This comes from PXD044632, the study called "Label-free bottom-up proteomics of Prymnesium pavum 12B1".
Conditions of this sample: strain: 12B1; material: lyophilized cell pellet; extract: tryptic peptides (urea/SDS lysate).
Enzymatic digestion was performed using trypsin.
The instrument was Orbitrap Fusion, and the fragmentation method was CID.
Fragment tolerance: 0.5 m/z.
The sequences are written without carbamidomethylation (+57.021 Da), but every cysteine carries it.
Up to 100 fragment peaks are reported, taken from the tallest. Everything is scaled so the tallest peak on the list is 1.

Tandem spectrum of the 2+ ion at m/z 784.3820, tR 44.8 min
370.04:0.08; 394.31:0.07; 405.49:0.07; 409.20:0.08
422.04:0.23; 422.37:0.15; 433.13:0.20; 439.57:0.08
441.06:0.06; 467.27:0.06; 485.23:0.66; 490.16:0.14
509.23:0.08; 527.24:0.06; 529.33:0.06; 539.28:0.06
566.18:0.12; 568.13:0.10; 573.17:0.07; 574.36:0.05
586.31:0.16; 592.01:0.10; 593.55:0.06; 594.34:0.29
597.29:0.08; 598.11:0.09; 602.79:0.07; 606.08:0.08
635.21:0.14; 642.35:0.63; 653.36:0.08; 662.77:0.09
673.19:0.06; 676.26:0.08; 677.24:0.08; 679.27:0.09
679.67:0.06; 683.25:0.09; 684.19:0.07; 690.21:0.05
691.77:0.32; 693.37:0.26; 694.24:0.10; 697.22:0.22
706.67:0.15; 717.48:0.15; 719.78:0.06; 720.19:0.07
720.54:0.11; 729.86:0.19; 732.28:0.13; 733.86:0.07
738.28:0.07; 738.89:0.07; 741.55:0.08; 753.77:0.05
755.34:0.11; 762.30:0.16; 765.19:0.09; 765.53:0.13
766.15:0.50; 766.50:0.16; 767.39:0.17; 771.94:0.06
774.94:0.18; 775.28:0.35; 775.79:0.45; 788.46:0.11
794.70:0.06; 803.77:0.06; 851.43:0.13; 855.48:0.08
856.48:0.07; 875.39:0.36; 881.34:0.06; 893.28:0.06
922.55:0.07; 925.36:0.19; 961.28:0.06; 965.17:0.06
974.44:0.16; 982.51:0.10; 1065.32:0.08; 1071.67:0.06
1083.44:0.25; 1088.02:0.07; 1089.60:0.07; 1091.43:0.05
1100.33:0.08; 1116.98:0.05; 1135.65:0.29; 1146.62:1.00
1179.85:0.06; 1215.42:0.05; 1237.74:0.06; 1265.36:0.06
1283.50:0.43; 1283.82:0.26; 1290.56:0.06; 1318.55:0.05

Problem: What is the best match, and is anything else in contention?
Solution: NAVHGDVSAMTPGGVR [near certain, 99%]

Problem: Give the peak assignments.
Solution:
y5	485.23
y6	586.31
y7	717.48
y8	788.46
y9	875.39
y10	974.44
y11	1089.60
y12	1146.62
y13	1283.50
y13++	642.35
y14++	691.77
b4	422.04
b6	594.34
b7	693.37
b9	851.43
b10	982.51
b11	1083.44
y5-H2O	467.27
b7-NH3	676.26
b8-H2O	762.30
b11-H2O	1065.32
a4	394.31
a6	566.18
precursor-H2O++	775.79
b7 isotope	694.24